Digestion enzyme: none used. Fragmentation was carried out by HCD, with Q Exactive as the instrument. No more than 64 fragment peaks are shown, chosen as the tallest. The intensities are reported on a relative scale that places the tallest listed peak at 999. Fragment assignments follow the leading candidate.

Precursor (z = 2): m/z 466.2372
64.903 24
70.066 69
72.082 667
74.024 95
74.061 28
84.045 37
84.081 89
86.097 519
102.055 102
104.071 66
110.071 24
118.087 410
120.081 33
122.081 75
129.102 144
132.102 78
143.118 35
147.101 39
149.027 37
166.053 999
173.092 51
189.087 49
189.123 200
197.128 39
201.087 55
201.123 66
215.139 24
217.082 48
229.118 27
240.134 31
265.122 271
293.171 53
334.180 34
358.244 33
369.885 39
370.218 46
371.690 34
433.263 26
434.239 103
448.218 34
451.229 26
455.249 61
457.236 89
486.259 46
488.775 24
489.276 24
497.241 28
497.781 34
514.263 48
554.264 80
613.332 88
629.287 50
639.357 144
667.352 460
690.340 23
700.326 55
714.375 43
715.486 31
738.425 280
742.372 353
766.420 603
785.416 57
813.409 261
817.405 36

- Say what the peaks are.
  imm(P) at 70.066, imm(V) at 72.082, imm(E-18) at 84.045, imm(L/I) at 86.097, imm(E) at 102.055, y1 at 166.053, y2-64 at 201.123, y2 at 265.122, b7^2 at 334.180, p-64^2 at 434.239, p-18^2 at 457.236, b6 at 554.264, a7 at 639.357, b7 at 667.352, a8 at 738.425, b8 at 766.420

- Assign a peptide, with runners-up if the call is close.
  - REGPGGLVM(ox) [near certain]

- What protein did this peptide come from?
  Arf-GAP with coiled-coil, ANK repeat and PH domain-containing protein 1 (ACAP1, Q15027), residues 260 to 268.

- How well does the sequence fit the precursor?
  Calculated m/z: 466.2369; error: +0.6 ppm.

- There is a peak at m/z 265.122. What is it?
  Ion y2 is the peak at m/z 265.122: the last 2 residues (VM), charge 1+.

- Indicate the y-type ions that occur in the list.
  y1 and y2.